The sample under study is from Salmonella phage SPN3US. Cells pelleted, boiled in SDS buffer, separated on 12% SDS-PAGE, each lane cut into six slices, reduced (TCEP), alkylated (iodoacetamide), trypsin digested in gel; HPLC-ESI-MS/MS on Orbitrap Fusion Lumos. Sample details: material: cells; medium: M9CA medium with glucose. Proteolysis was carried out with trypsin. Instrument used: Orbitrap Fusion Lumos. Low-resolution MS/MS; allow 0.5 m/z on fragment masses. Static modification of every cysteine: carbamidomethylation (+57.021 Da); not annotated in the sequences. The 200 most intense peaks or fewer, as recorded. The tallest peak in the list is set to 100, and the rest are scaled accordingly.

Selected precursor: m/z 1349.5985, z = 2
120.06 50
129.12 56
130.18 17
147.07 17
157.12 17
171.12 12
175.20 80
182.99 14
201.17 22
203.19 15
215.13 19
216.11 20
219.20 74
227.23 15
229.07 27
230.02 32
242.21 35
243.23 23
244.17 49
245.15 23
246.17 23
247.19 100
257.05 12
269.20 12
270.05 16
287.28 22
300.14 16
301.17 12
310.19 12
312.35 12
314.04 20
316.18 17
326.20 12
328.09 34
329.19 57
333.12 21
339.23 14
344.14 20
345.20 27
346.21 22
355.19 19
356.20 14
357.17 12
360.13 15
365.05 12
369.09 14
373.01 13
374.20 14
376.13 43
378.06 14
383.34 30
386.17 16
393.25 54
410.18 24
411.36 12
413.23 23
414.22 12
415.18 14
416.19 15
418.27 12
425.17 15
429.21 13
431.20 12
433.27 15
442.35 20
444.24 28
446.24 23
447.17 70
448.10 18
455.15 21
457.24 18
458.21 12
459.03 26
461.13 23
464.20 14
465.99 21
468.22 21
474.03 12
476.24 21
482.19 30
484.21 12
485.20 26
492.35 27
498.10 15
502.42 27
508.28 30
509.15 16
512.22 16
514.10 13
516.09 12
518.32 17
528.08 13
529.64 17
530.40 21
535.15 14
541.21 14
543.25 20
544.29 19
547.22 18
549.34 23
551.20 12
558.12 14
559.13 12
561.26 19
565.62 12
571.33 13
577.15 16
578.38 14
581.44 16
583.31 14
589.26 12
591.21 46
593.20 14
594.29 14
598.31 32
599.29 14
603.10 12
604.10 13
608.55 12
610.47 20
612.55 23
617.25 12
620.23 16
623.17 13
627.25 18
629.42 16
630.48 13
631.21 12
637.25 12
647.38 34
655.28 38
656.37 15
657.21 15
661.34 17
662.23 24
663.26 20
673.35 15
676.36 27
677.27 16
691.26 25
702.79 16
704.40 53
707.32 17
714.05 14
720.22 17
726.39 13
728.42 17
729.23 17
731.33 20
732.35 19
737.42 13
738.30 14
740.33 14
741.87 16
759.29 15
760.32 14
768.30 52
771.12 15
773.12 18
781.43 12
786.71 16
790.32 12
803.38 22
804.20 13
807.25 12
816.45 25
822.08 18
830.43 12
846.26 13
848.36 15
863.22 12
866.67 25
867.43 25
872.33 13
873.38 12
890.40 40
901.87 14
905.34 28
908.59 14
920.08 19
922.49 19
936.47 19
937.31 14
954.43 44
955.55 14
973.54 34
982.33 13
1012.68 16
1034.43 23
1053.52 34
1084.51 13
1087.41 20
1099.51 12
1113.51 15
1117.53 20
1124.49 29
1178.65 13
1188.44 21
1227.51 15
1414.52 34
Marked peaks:
- 175.20: y1 +R
- 393.25: y3 +M[+15.9949]A
- 508.28: y4 +D
- 655.28: y5 +F
- 768.30: y6 +L
- 867.43: y7 +V
- 954.43: y8 +S
- 1117.53: y9 +Y
- 1188.44: y10 +A
- 1414.52: y12 +PE
- 247.19: b2 +FV
- 376.13: b3 +E
- 447.17: b4 +A
- 807.25: b7 +MND
- 429.21: b4-H2O
- 790.32: b7-NH3
- 905.34: b8-NH3
- 219.20: a2
- 229.07: b2-H2O or y2-NH3
- 448.10: b4 isotope
- 656.37: y5 isotope
- 955.55: y8 isotope
Hits: {"FVEAMNDDFNTPEAYSVLFDM[+15.9949]AR": "almost certain, 99%"}
Modifications: oxidation on M21
Explained intensity: 20%
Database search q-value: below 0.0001
Neutral mass: 2697.182 Da
Order not shown by the fragments: F1-V2, M5-D7, D8-T11, P12-E13, M21-A22